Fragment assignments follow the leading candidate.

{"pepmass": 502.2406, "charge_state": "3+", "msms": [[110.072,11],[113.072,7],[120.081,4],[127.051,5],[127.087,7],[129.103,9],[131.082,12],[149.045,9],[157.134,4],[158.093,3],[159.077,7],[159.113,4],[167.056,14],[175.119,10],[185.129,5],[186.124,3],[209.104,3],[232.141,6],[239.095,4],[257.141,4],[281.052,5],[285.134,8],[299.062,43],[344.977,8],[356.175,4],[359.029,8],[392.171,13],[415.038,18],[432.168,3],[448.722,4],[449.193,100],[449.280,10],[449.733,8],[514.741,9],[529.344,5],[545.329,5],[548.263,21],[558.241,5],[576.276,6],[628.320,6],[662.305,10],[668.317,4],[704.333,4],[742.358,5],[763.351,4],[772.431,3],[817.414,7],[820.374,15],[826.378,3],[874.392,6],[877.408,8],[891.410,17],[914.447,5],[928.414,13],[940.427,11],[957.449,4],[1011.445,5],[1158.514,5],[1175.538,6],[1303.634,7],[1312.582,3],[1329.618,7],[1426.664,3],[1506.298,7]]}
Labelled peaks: {"914.447": "y(8)", "514.741": "y(10)^2+", "662.305": "b(7)", "129.103": "y(1)-18", "826.378": "y(7)-17", "448.722": "y(8)-18^2+", "1011.445": "y(10)-17", "957.449": "b(10)-18", "110.072": "immonium H", "120.081": "immonium F"}
Rank 1: FISEGGAVVDMDHK (prob. 60%)
Precursor neutral mass: 1503.700 Da

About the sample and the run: The specimen is from Enterobacter cloacae. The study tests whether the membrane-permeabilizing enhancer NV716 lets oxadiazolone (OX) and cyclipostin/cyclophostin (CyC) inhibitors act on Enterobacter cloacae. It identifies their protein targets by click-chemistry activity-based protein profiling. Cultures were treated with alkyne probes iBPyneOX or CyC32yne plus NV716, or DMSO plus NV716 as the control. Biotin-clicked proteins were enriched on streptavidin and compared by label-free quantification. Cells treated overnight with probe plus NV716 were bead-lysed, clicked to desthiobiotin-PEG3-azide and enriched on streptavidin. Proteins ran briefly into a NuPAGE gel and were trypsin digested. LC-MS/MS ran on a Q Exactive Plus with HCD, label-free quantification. Cleaved with trypsin. Note that the instrument was Q Exactive Plus. Charge deconvolution was applied to those fragments whose charge was readable.